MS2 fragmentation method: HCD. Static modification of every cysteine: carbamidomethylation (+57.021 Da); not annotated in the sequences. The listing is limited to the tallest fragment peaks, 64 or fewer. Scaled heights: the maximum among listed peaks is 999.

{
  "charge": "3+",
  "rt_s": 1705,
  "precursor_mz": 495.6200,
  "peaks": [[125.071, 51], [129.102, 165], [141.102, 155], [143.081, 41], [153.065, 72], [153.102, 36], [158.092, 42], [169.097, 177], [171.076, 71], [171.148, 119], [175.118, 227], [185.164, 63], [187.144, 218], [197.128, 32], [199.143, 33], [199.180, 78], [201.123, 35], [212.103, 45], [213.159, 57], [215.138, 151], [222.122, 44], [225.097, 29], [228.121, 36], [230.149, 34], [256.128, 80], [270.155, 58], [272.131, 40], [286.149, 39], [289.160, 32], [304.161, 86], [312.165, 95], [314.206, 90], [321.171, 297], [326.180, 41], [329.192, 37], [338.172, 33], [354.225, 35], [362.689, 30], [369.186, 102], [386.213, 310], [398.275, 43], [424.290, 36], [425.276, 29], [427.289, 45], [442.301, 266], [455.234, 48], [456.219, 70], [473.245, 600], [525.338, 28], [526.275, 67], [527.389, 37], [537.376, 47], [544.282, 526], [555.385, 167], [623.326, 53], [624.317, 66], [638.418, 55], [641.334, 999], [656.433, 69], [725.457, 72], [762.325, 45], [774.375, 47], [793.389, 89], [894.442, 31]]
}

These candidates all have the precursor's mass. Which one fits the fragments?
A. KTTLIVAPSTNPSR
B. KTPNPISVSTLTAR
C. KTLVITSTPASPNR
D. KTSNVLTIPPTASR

C (KTLVITSTPASPNR). b and y ions matched in the spectrum: 4 for A, 2 for B, 11 for C and 2 for D.

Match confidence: 99%
Matched peaks:
- internal PA-CO, 141.102
- y1-NH3, 158.092
- internal PA, 169.097
- y1, 175.118
- internal LV-CO, 185.164
- internal TL-CO, 187.144
- internal TL-H2O, 197.128
- internal PN, 212.103
- internal LV, 213.159
- internal TL, 215.138
- y4-H2O 2+, 228.121
- b2, 230.149
- internal PAS, 256.128
- y2-NH3, 272.131
- y2, 289.160
- y6-H2O 2+, 312.165
- internal TLV, 314.206
- y6 2+, 321.171
- y7-H2O 2+, 362.689
- y3-NH3, 369.186
- y3, 386.213
- b4-H2O, 424.290
- b4-NH3, 425.276
- internal TLVI, 427.289
- b4, 442.301
- y4-H2O, 455.234
- y4-NH3, 456.219
- y4, 473.245
- y5-H2O, 526.275
- a5, 527.389
- b5-H2O, 537.376
- y5, 544.282
- b5, 555.385
- y6-H2O, 623.326
- b6-H2O, 638.418
- y6, 641.334
- b6, 656.433
- b7-H2O, 725.457